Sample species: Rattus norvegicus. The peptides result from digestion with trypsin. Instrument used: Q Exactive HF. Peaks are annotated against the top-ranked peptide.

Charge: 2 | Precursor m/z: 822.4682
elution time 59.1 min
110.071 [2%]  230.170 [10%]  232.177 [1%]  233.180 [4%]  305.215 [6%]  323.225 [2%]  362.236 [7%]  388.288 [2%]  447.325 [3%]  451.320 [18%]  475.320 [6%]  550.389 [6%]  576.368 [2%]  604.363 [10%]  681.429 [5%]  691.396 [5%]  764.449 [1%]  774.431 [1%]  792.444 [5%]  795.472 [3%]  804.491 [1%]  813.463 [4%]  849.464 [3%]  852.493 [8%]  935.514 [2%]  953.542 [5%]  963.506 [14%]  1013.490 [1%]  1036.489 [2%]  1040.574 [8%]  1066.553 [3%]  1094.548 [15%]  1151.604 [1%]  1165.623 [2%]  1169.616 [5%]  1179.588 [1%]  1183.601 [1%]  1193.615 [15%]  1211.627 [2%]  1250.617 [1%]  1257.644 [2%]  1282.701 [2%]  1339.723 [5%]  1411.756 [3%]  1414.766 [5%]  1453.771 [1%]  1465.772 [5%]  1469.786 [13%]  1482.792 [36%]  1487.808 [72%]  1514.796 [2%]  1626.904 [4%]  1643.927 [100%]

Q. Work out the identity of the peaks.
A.
| m/z | ion |
|---|---|
| 451.320 | y1 |
| 550.389 | y2 |
| 681.429 | y3 |
| 795.472 | y4 |
| 852.493 | y5 |
| 953.542 | y6 |
| 1040.574 | y7 |
| 1169.616 | y8 |
| 1282.701 | y9 |
| 362.236 | b1 |
| 475.320 | b2 |
| 604.363 | b3 |
| 691.396 | b4 |
| 792.444 | b5 |
| 849.464 | b6 |
| 963.506 | b7 |
| 1094.548 | b8 |
| 1193.615 | b9 |
| 1151.604 | y8-18 |
| 774.431 | b5-18 |
| 447.325 | a2 |
| 576.368 | a3 |
| 764.449 | a5 |
| 935.514 | a7 |
| 1066.553 | a8 |
| 1165.623 | a9 |
| 813.463 | prec-18^2 |
| 1643.927 | prec |
| 305.215 | cleaved tag |

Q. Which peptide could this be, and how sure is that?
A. (tmtpro)-GIESTGNMVK(tmtpro) (99%)

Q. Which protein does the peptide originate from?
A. Filamin B (Flnb, A0A0G2JXT8), residues 263 to 272.

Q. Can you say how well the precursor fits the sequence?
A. The computed m/z is 822.4677; the error is therefore +0.6 ppm.